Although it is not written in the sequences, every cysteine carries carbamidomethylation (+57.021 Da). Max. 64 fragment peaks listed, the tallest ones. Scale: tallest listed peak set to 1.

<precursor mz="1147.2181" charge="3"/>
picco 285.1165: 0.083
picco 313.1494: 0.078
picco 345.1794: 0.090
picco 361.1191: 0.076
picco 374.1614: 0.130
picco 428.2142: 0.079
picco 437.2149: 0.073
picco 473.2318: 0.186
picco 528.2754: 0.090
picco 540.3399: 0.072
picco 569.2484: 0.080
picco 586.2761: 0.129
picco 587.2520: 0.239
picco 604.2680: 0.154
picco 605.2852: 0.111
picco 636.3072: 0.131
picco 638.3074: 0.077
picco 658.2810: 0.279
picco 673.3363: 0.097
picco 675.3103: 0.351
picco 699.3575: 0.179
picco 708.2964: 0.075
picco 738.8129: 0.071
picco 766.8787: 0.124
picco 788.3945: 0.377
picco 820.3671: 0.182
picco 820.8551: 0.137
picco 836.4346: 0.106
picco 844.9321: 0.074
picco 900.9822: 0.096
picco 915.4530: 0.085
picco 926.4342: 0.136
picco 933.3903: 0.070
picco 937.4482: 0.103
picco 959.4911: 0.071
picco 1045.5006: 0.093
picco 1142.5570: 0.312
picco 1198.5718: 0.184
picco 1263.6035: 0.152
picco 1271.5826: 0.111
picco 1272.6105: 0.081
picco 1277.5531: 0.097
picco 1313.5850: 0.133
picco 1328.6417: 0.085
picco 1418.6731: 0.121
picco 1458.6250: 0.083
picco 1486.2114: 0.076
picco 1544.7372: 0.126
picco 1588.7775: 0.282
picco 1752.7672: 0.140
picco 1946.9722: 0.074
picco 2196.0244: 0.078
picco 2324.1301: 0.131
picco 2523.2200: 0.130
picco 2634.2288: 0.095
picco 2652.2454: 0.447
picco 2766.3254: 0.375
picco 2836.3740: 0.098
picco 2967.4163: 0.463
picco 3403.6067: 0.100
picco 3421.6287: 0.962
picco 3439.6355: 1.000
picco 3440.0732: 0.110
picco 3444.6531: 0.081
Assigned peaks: 3439.6355 = prec; 2967.4163 = y26; 2652.2454 = y23; 788.3945 = b8; 675.3103 = b7; 1142.5570 = y10; 1588.7775 = y14; 658.2810 = b7-NH3; 587.2520 = b6-NH3; 473.2318 = b5; 699.3575 = y6; 604.2680 = b6; 1752.7672 = b16; 636.3072 = y11++; 2324.1301 = y20; 374.1614 = b4; 586.2761 = b6-H2O; 1418.6731 = y12; 1271.5826 = y11; 2836.3740 = y25; 900.9822 = y16++; 2634.2288 = y23-H2O; 1045.5006 = b10; 285.1165 = b3-H2O; 1458.6250 = b14-H2O; 361.1191 = EAC internal; 1946.9722 = y17-NH3
Proposed sequence: QSSAVMALQEACEAYLVGLFEDTNLCAIHAK - 90%
Mods: only the fixed ones | Mass error: +1.9 ppm | Backbone bonds with an ion: 14 of 30 | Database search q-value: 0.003 | Neutral mass: 3438.632 Da | Termini: one end was not made by the enzyme

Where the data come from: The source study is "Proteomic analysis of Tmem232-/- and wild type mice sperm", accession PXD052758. The sample was sourced from Mus musculus. Sample details: material: sperm from caudal epididymis; time: 8 weeks old; multiplexed genotypes: Tmem232 knockout and wild type. The sample was digested using trypsin. The instrument was timsTOF Pro. Peaks come from MaxQuant's processed lists, in which most multiply charged fragments are given as 1+.